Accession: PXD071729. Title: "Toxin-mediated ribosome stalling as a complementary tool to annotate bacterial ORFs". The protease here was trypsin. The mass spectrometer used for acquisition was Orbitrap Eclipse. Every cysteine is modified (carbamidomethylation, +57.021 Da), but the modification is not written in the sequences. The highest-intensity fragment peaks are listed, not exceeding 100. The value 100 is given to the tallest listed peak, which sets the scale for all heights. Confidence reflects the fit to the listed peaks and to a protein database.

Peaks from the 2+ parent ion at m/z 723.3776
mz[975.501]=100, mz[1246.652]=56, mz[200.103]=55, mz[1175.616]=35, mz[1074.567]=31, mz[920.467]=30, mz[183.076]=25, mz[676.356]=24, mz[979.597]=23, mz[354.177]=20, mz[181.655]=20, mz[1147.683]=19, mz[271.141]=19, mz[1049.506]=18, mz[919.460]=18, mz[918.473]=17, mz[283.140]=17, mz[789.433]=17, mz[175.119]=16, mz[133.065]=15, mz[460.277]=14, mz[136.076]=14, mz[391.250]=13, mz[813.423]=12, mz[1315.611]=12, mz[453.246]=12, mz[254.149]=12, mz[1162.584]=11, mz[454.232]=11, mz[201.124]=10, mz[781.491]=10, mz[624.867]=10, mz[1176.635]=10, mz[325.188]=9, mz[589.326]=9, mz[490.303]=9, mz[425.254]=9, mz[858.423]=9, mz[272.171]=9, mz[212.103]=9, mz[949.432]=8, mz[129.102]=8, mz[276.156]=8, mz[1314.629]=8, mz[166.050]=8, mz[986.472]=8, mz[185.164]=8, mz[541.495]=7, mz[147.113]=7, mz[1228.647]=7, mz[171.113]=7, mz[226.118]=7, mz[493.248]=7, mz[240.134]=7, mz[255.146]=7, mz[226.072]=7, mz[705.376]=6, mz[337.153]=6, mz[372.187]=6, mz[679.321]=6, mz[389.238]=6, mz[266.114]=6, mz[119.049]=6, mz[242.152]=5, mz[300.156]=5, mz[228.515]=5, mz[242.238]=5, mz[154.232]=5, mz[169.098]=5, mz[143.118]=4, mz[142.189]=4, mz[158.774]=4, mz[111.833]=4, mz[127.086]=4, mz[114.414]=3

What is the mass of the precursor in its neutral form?
1444.741 Da. Working: subtract the proton mass 1.00728 from the m/z, then multiply by 2.

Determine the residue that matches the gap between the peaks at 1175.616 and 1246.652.
The match is alanine (A): gap 71.036, residue mass 71.037.

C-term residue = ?
Lysine, symbol K.

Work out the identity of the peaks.
147.113 (y1 +K), 276.156 (y2 +E), 389.238 (y3 +L), 460.277 (y4 +A), 589.326 (y5 +E), 676.356 (y6 +S), 789.433 (y7 +I), 918.473 (y8 +E), 975.501 (y9 +G), 1074.567 (y10 +V), 1175.616 (y11 +T), 1246.652 (y12 +A), 200.103 (b2 +AQ), 271.141 (b3 +A), 372.187 (b4 +T), 986.472 (b10), 129.102 (y1-H2O), 1228.647 (y12-H2O), 183.076 (b2-NH3), 354.177 (b4-H2O), 453.246 (b5-H2O), 454.232 (b5-NH3), 201.124 (internal TV), 300.156 (internal GEI)

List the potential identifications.
AQATVGEISEALEK [confident]